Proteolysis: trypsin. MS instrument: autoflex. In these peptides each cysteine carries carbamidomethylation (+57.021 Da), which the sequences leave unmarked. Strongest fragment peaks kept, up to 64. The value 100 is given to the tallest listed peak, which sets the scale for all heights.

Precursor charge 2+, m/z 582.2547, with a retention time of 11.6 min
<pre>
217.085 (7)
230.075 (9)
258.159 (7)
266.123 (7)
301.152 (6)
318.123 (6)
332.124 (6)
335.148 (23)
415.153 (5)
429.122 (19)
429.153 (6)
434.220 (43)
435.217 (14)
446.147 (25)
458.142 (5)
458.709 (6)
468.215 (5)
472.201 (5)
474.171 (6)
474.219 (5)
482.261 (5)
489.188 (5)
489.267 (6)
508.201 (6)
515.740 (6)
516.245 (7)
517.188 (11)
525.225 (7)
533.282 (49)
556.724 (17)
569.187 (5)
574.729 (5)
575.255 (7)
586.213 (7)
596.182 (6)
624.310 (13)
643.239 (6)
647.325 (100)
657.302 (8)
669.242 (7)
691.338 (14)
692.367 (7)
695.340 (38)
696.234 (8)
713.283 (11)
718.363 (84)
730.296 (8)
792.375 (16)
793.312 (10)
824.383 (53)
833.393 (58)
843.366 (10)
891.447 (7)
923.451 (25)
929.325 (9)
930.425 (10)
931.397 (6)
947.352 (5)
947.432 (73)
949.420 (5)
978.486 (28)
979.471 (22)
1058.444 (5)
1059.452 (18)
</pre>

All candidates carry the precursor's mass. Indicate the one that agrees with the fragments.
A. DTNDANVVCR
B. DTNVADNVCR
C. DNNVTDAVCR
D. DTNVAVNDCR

DTNDANVVCR, option A. Totals of matched b and y ions: 12 for A, 7 for B, 4 for C and 5 for D.

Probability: 0.99
Fragment ions: 217.085 = b2, 230.075 = internal ND, 318.123 = y2-NH3, 335.148 = y2, 415.153 = internal NDAN, 429.122 = b4-NH3, 434.220 = y3, 446.147 = b4, 474.219 = y8^2, 515.740 = y9-H2O^2, 516.245 = y9-H2O^2 iso1, 517.188 = b5, 533.282 = y4, 647.325 = y5, 713.283 = b7-NH3, 718.363 = y6, 730.296 = b7, 833.393 = y7, 947.432 = y8